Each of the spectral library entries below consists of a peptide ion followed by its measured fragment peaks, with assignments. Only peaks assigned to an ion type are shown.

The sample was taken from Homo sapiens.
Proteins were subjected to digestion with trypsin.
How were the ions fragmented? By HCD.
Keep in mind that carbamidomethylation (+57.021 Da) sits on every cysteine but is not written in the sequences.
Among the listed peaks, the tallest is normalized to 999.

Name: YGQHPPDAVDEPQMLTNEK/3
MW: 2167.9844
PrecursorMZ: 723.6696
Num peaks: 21
226.119 507 internal PQ
245.076 165 internal DE
390.200 197 y3
458.217 190 a4
472.234 189 y8-NH3^2
480.247 280 internal PPDAV
480.745 872 y8^2
486.210 238 b4
491.248 513 y4
540.741 187 b10^2
595.273 329 internal PPDAVD
604.331 471 y5
795.343 201 b7
846.410 282 y7-NH3
863.429 271 y7
866.380 782 b8
960.483 999 y8
965.449 368 b9
1080.475 421 b10
1204.556 193 y10
1209.518 623 b11
Probability: 99%